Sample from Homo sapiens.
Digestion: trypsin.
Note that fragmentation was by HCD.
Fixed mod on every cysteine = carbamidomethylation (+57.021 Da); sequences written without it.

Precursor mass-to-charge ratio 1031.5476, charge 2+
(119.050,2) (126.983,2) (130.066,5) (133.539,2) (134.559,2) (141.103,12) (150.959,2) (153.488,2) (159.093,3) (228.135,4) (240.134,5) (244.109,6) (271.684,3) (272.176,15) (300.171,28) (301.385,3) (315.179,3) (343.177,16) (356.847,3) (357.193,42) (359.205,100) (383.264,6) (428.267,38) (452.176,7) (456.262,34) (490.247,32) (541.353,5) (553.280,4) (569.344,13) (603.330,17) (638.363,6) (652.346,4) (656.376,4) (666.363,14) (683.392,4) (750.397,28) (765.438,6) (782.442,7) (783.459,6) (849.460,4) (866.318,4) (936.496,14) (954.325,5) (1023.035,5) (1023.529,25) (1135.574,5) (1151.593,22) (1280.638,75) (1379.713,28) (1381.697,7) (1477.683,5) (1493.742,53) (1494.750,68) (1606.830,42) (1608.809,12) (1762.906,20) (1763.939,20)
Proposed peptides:
* LWGVINVEQSSVFLMPSR, probability 0.99
Modified residues: none | Explained intensity: 84% | Bonds covered: 14 of 17 | Organism: Homo sapiens | Measured neutral mass: 2061.081 Da | Order not shown by the fragments: L1-W2, P16-R18
Assigned peaks:
(119.050,2) [?] (126.983,2) [?] (130.066,5) [?] (133.539,2) [?] (134.559,2) [?] (141.103,12) [?] (150.959,2) [?] (153.488,2) [?] (159.093,3) [W immonium] (228.135,4) [int. IN] (240.134,5) [?] (244.109,6) [int. WG] (271.684,3) [?] (272.176,15) [a2+] (300.171,28) [b2+] (301.385,3) [?] (315.179,3) [?] (343.177,16) [int. WGV] (356.847,3) [?] (357.193,42) [b3+] (359.205,100) [y3+] (383.264,6) [?] (428.267,38) [a4+] (452.176,7) [?] (456.262,34) [b4+] (490.247,32) [y4+] (541.353,5) [a5+] (553.280,4) [?] (569.344,13) [b5+] (603.330,17) [y5+] (638.363,6) [?] (652.346,4) [?] (656.376,4) [?] (666.363,14) [b6-NH3+] (683.392,4) [b6+] (750.397,28) [y6+] (765.438,6) [b7-NH3+] (782.442,7) [?] (783.459,6) [?] (849.460,4) [y7+] (866.318,4) [?] (936.496,14) [y8+] (954.325,5) [?] (1023.035,5) [precursor-NH3++] (1023.529,25) [y9+] (1135.574,5) [?] (1151.593,22) [y10+] (1280.638,75) [y11+] (1379.713,28) [y12+] (1381.697,7) [?] (1477.683,5) [?] (1493.742,53) [y13+] (1494.750,68) [y13+ iso1] (1606.830,42) [y14+] (1608.809,12) [?] (1762.906,20) [y16+] (1763.939,20) [?]